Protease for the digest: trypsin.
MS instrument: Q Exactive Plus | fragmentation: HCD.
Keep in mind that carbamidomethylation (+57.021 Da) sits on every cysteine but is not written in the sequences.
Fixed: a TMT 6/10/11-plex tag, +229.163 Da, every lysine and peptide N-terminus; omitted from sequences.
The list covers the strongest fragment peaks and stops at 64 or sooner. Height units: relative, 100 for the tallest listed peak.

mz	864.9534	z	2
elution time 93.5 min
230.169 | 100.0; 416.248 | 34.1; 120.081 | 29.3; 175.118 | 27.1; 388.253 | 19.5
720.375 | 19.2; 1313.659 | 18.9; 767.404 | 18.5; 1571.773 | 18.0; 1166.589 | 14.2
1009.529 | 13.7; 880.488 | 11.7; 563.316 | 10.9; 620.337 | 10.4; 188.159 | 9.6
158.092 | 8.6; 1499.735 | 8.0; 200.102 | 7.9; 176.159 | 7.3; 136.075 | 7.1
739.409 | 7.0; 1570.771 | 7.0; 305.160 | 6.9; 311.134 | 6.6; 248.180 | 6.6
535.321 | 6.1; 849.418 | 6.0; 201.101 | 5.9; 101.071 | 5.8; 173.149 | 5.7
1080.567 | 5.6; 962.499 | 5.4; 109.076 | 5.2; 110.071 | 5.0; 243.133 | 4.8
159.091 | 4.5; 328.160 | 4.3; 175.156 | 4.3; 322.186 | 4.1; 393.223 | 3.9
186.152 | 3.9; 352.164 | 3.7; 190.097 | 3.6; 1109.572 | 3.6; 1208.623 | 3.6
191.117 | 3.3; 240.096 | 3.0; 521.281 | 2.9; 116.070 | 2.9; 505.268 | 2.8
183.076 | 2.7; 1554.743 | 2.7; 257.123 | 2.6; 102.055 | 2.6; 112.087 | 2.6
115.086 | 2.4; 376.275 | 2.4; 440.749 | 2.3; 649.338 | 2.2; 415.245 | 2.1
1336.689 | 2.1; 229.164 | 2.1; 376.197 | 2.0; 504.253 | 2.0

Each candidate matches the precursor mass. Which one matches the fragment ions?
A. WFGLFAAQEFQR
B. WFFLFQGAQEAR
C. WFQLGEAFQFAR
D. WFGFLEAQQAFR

D, sequence WFGFLEAQQAFR. b and y ions that find a matching peak: 9 for A, 5 for B, 9 for C and 20 for D.

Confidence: 99%
Ion assignments:
y1: 175.118
y2: 322.186
y3: 393.223
y4: 521.281
y5: 649.338
y6: 720.375
y7: 849.418
y8: 962.499
y9: 1109.572
y10: 1166.589
y11: 1313.659
b1: 416.248
b2: 563.316
b3: 620.337
b4: 767.404
b5: 880.488
b6: 1009.529
b7: 1080.567
b8: 1208.623
b9: 1336.689
y1-NH3: 158.092
y2-NH3: 305.160
y3-NH3: 376.197
y4-NH3: 504.253
a1: 388.253
a2: 535.321
a4: 739.409
internal-AQ: 200.102
internal-LE: 243.133
internal-QQ: 257.123
internal-AQQ: 328.160
internal-FGF: 352.164
immonium Q: 101.071
immonium E: 102.055
immonium R-NH3: 112.087
immonium F: 120.081
immonium W: 159.091
cleaved tag: 230.169